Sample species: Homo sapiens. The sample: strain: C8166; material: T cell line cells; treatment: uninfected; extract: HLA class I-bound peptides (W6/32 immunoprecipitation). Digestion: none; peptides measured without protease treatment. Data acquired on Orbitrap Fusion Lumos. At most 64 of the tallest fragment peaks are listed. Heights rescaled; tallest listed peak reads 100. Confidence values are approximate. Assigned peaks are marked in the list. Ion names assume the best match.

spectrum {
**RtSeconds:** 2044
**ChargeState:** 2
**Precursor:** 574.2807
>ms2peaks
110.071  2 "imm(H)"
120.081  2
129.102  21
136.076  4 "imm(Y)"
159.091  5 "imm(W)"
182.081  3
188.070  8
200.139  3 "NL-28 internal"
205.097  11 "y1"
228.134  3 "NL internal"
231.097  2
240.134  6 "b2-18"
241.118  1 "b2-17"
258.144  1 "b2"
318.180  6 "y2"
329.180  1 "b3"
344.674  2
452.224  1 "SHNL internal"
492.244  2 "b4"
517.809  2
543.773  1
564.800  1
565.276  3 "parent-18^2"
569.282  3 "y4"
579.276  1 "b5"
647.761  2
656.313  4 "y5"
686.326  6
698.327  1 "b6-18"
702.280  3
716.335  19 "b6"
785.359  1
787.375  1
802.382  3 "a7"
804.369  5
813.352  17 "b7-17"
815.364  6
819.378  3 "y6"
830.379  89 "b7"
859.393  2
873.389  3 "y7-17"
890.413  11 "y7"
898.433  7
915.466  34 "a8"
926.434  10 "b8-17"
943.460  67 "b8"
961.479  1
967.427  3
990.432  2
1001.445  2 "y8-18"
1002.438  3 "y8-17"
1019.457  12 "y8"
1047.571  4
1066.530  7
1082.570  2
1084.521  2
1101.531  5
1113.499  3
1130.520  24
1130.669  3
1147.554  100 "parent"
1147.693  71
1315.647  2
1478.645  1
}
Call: KEAYSHNLW, probability 99%
Calculated mass: 1146.5458 Da; Mass error: +0.9 ppm; Explained intensity: 68%; Cleavages seen: 8 of 8; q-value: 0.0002; Order taken from the database: none